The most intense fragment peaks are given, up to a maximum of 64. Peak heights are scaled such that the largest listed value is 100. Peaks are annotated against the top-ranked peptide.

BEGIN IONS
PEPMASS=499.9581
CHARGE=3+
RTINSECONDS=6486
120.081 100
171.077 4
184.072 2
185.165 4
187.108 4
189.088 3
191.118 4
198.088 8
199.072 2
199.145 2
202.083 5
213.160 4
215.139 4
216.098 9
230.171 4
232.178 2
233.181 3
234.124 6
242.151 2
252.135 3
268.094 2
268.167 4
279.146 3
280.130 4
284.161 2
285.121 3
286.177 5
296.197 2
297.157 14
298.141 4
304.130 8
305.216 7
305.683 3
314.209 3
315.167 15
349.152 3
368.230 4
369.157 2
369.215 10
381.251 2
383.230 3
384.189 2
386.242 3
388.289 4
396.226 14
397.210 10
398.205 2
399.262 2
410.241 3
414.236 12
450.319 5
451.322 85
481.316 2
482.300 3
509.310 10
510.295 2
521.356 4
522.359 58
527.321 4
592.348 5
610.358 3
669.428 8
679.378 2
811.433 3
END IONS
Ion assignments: y1 +K[TMTpro] at 451.322, y2 +A at 522.359, y3 +F at 669.428, b2 +QS at 216.098, b3 +V at 315.167, b4 +V at 414.236, b5 +L at 527.321, b2-18 at 198.088, b2-17 at 199.072, b3-18 at 297.157, b3-17 at 298.141, b4-18 at 396.226, b4-17 at 397.210, b5-18 at 509.310, b5-17 at 510.295, b6-18 at 610.358, b8-18 at 811.433, a4 at 386.242, TS-18 internal at 171.077, SN-18 internal at 184.072, VL-28 internal at 185.165, SV internal at 187.108, TS internal at 189.088, VV internal at 199.145, SN internal at 202.083, VL internal at 213.160, LT internal at 215.139, SVV-18 internal at 268.167, SVV internal at 286.177, VLT-18 internal at 296.197, VLT internal at 314.209, SNF internal at 349.152, SVVL internal at 399.262, imm. F at 120.081, whole tag at 305.216
Proposed peptide: QSVVLTSNFAK[TMTpro]
Match confidence: 0.99
PTMs: a TMTpro tag on K11; Chemical formula: C61[13C]7H113N15[15N]2O20; Calculated monoisotopic mass: 1496.8523 Da; Explained intensity: 80%; Cleavages seen: 7 of 10; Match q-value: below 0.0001; Source protein: Disintegrin and metalloproteinase domain-containing protein 11 (Adam11, Q9R1V4); Organism: Mus musculus; Measured neutral mass: 1496.852 Da

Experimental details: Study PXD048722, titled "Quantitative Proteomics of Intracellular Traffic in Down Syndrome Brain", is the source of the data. The biological material was derived from Mus musculus. Sample details: strain: Ts65Dn x B6C3F1 offspring; material: cerebral cortex synaptic fraction; extract: Triton-insoluble synaptic fraction. The proteins were cleaved with trypsin. Source instrument: Orbitrap Fusion.